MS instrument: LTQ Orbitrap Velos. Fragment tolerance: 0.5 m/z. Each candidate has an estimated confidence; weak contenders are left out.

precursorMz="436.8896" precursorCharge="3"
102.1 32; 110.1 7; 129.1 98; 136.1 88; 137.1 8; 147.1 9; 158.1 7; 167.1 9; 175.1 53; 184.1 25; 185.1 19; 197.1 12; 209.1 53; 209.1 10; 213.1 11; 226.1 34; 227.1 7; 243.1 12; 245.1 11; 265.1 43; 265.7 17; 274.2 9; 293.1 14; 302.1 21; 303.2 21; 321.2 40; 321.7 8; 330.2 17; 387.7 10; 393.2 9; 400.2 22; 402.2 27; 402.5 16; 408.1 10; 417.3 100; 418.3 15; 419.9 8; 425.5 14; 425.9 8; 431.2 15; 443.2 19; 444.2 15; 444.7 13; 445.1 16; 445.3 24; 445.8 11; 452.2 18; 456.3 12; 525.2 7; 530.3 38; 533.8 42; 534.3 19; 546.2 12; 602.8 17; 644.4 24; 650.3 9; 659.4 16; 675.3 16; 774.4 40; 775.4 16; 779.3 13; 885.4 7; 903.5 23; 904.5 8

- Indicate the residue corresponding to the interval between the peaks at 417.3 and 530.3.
  That is a gap of 113.0, so it matches leucine or isoleucine (L/I) (residue mass 113.1).

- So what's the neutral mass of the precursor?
  From (m/z − 1.00728) × 3 we get 1307.647 Da.

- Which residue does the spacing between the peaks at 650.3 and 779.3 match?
  Peak-to-peak difference 129.0; matches glutamate (E), residue mass 129.0.

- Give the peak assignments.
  [(147.1, "y1 +Q"), (303.2, "y2 +R"), (417.3, "y3 +N"), (209.1, "y3++"), (530.3, "y4 +L"), (659.4, "y5 +E"), (330.2, "y5++"), (885.4, "y7 +LL"), (443.2, "y7++"), (533.8, "y8++ +T(+79.97)"), (243.1, "b2 +LE"), (650.3, "b5 +T(+79.97)LL"), (779.3, "b6 +E"), (129.1, "y1-H2O"), (400.2, "y3-NH3"), (431.2, "parent-H2O+++"), (418.3, "y3 isotope")]

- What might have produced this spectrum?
  - LET(+79.97)LLELNRQ 99%

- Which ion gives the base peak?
  The peak at m/z 417.3 comes from y3, that is, the last 3 residues (NRQ), charge 1+.

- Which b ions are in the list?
  b2, b5 and b6.

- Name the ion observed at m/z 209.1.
  The ion y3++ gives the peak at m/z 209.1; it corresponds to the last 3 residues (NRQ), charge 2+.